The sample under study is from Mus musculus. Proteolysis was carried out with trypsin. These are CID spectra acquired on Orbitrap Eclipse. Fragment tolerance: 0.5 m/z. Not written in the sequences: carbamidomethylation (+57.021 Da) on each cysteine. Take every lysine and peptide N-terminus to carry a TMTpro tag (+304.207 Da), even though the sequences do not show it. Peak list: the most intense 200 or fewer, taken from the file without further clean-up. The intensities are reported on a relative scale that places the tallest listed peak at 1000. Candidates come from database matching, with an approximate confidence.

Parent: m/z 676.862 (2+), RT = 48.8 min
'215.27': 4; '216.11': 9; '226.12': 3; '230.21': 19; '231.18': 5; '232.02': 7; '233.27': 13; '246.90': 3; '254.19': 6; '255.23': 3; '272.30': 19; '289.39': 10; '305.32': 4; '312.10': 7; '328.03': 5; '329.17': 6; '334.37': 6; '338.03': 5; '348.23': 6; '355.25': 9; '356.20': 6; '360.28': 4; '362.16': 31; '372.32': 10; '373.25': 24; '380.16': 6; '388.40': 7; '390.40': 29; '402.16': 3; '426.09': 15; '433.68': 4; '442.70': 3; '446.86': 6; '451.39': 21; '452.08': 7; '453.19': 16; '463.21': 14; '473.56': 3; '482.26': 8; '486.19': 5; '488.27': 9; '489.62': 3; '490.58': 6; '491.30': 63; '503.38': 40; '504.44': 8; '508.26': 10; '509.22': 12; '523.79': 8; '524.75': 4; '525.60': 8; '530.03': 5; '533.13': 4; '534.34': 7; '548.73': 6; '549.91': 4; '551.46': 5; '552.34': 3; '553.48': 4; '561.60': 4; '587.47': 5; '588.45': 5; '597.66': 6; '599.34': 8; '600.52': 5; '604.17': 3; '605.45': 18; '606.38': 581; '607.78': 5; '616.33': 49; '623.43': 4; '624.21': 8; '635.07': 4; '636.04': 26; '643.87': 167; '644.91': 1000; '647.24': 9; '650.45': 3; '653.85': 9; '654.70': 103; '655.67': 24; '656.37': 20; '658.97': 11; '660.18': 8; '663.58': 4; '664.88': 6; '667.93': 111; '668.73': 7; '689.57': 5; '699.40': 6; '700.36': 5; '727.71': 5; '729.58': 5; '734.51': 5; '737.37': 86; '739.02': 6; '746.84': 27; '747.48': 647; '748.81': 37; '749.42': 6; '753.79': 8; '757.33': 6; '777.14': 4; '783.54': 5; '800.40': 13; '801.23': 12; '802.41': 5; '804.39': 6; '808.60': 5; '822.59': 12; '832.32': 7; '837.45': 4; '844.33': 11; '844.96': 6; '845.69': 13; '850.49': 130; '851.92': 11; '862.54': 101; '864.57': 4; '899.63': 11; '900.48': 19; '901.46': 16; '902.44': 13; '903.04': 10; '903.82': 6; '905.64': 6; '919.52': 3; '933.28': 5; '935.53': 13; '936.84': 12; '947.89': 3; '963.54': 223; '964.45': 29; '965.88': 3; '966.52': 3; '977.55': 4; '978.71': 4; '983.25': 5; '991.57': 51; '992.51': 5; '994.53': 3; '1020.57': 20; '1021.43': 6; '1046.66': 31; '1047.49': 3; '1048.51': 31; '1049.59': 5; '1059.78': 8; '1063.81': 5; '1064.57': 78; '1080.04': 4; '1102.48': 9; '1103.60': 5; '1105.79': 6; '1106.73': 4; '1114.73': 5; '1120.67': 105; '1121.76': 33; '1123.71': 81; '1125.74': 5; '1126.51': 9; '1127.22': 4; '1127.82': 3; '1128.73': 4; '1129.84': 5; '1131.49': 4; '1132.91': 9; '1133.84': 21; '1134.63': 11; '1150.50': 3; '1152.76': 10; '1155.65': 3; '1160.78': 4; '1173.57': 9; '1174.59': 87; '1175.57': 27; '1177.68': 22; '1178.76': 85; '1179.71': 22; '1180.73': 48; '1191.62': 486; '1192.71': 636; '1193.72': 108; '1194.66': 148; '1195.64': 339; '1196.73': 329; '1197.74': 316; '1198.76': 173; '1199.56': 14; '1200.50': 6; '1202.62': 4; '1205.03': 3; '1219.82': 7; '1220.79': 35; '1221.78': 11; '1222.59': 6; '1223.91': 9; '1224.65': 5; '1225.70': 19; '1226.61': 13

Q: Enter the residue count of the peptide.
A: Residue count: 10.

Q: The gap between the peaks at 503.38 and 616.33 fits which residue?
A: With a residue mass of 113.08, leucine or isoleucine (L/I) matches the gap of 112.95.

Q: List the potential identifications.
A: {"GEDMLITGGR": "near certain, 99%"}

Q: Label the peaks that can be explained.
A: 390.40 y4, 503.38 y5, 616.33 y6, 747.48 y7, 862.54 y8, 991.57 y9, 362.16 b1, 491.30 b2, 606.38 b3, 737.37 b4, 850.49 b5, 963.54 b6, 1064.57 b7, 1178.76 b9, 373.25 y4-NH3, 1046.66 b7-H2O, 667.93 p-H2O^2, 504.44 y5+i, 964.45 b6+i, 992.51 y9+i, 1047.49 b7-H2O+i, 1179.71 b9+i